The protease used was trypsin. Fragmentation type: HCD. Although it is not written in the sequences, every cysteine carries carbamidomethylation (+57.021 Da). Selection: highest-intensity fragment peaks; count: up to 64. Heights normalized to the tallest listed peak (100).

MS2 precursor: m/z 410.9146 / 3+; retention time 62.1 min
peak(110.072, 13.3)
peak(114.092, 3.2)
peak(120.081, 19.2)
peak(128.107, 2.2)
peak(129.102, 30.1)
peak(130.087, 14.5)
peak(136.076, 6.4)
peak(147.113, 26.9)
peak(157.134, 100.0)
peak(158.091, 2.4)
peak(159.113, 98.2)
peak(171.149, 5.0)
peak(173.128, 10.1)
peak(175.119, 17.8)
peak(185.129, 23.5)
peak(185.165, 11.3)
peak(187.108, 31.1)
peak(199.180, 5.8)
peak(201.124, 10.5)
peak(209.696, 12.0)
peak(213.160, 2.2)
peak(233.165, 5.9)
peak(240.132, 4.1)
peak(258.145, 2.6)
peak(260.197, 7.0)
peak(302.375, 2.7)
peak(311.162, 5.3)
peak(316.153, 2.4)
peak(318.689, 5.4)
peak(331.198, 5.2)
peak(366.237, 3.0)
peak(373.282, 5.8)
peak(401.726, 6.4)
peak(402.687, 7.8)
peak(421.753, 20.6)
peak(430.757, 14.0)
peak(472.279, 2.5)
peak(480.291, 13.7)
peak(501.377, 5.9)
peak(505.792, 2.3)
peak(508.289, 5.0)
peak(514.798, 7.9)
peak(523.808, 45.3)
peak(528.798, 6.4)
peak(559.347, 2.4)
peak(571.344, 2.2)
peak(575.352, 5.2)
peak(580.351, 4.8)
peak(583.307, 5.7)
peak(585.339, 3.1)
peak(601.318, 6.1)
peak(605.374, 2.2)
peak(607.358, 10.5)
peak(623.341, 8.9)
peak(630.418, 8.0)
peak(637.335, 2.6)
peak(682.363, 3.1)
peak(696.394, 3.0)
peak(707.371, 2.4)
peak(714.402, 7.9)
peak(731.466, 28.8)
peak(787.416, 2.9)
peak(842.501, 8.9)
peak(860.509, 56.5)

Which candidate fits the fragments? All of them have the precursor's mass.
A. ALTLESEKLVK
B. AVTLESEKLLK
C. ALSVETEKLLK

C. b and y ions matched in the spectrum: 4 for A, 8 for B and 14 for C.

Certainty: 99%
Ions assigned: 147.113: y(1), 260.197: y(2), 373.282: y(3), 501.377: y(4), 630.418: y(5), 731.466: y(6), 366.237: y(6)++, 860.509: y(7), 430.757: y(7)++, 480.291: y(8)++, 523.808: y(9)++, 580.351: y(10)++, 185.129: b(2), 601.318: b(6), 129.102: y(1)-H2O, 130.087: y(1)-NH3, 842.501: y(7)-H2O, 421.753: y(7)-H2O++, 514.798: y(9)-H2O++, 571.344: y(10)-H2O++, 583.307: b(6)-H2O, 157.134: a(2), 159.113: int. SV-CO, 173.128: int. LS-CO, 187.108: int. SV, 201.124: int. LS, 240.132: int. EK-H2O, 258.145: int. EK, 472.279: int. TEKL